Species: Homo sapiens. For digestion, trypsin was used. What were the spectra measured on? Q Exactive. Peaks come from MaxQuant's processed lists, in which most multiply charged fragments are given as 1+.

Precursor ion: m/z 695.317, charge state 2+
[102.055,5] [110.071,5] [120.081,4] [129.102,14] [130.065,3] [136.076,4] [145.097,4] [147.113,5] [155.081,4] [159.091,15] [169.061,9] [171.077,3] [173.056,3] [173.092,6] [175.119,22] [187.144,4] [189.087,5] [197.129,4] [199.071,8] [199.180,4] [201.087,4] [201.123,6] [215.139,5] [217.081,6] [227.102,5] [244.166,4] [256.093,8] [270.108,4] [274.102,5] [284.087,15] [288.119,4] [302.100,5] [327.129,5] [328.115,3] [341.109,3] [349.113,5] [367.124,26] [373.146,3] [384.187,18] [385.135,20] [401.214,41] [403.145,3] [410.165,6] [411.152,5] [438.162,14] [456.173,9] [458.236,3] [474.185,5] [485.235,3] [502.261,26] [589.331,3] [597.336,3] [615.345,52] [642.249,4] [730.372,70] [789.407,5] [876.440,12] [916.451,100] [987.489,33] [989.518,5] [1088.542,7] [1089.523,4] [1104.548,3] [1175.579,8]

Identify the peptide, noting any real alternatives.
* EGDTAWDLTPER - 0.99

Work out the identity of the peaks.
y1 175.119
y3 401.214
y4 502.261
y5 615.345
y6 730.372
y7 916.451
y8 987.489
y9 1088.542
b3 302.100
b4 403.145
b5 474.185
y3-NH3 384.187
y4-NH3 485.235
y5-H2O 597.336
b2-H2O 169.061
b3-H2O 284.087
b4-H2O 385.135
b5-H2O 456.173
b6-H2O 642.249
a1 102.055
a3 274.102
internal TA-CO 145.097
internal TA-H2O 155.081
internal GD 173.056
internal TA 173.092
internal LT-CO 187.144
internal DT-CO 189.087
internal LT-H2O 197.129
internal DT-H2O 199.071
internal LT 215.139
internal DT 217.081
internal PE 227.102
internal DTA-H2O 270.108
internal DTA 288.119
W immonium 159.091

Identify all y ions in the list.
y1, y3, y4, y5, y6, y7, y8 and y9.